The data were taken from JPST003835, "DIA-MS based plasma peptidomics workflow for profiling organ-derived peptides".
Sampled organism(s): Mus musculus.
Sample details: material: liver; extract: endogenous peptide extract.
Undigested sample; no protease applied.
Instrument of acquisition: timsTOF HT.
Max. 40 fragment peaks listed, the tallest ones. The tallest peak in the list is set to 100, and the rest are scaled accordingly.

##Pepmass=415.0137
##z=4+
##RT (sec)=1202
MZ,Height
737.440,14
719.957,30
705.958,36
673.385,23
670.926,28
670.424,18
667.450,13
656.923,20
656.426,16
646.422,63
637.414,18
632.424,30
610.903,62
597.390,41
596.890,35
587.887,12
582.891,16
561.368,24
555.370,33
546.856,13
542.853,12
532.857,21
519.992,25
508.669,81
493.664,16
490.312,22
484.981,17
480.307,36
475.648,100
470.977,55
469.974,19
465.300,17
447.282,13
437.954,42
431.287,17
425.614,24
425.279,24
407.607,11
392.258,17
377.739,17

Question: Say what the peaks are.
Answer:
b7 2+: 377.74
b11 3+: 407.61
b12 3+: 431.29
b13 3+: 480.31
b9 2+: 490.31
y14 3+: 519.99
b10 2+: 546.86
b11 2+: 610.90
b12-H2O 2+: 637.41
b12 2+: 646.42
b13 2+: 719.96
b7-NH3: 737.44

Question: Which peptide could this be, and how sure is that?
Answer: VARLSARPKIKAFLS, secure, 99%